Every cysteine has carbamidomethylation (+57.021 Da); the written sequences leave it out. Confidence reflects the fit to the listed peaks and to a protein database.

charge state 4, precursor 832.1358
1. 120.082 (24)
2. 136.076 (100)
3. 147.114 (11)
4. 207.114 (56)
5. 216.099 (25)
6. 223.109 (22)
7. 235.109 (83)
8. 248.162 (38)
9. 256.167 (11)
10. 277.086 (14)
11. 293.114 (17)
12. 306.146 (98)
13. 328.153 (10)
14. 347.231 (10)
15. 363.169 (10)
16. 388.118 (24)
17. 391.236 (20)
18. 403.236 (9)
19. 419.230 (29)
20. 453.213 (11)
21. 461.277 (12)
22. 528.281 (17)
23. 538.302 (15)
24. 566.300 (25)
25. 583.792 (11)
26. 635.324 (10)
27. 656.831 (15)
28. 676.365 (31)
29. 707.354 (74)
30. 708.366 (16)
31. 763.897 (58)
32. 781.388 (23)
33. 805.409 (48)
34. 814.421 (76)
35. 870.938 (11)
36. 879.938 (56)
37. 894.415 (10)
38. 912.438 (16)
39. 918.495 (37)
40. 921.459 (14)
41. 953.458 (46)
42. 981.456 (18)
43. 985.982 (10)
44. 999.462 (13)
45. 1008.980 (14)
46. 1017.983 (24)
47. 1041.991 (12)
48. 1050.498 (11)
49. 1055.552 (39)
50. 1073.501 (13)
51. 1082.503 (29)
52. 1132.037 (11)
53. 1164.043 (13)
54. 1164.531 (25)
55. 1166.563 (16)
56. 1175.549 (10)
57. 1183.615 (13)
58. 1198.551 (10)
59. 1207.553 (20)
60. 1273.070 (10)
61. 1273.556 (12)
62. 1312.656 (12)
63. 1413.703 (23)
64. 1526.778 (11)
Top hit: YAALFSQMSYEEM[Oxidation]MTLTEQHLESQNVTK, fairly high; alternatively YAALFSQMSYEEMM[Oxidation]TLTEQHLESQNVTK, very low
Modifications: oxidation on M13
Formula: C143H221N35O50S3
Precursor mass error: +4.6 ppm
Intensity explained: 92%
Backbone bonds with an ion: 24 of 27
From protein: Protein Smaug homolog 2 (SAMD4B, Q5PRF9)
Position in protein: 316-343
Protein's organism: Homo sapiens
Measured neutral mass: 3324.514 Da
Identified fragments, taking the likeliest candidate:
  120.08 imm. F
  136.08 imm. Y
  147.11 y(1)
  207.11 a(2)
  216.10 int SQ
  235.11 b(2)
  248.16 y(2)
  256.17 int AAL
  277.09 int EM[Oxidation]
  293.11 int YE
  306.15 b(3)
  347.23 y(3)
  363.17 int FSQ
  391.24 a(4)
  403.24 int AALF
  419.23 b(4)
  461.28 y(4)
  528.28 y(9)^2
  538.30 a(5)
  566.30 b(5)
  583.79 y(10)-NH3^2
  635.32 b(6)-H2O
  656.83 y(11)^2
  676.37 y(6)
  707.35 y(12)^2
  763.90 y(13)^2
  781.39 b(7)
  805.41 y(7)
  814.42 y(14)^2
  870.94 y(15)-H2O^2
  879.94 y(15)^2
  894.42 b(8)-H2O
  912.44 b(8)
  918.50 y(8)
  921.46 y(16)-CH4SO^2
  953.46 y(16)^2
  981.46 b(9)-H2O
  985.98 y(17)-CH4SO^2
  999.46 b(9)
  1008.98 y(17)-H2O^2
  1017.98 y(17)^2
  1050.50 y(18)-CH4SO^2
  1055.55 y(9)
  1073.50 y(18)-H2O^2
  1082.50 y(18)^2
  1132.04 y(19)-CH4SO^2
  1164.04 y(19)^2
  1175.55 y(20)-CH4SO^2
  1183.62 y(10)
  1198.55 y(20)-H2O^2
  1207.55 y(20)^2
  1273.07 y(21)^2
  1273.56 b(11)-H2O
  1312.66 y(11)
  1413.70 y(12)
  1526.78 y(13)

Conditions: The biological source of the sample is Homo sapiens. Protease: trypsin. Fragmentation was done with HCD.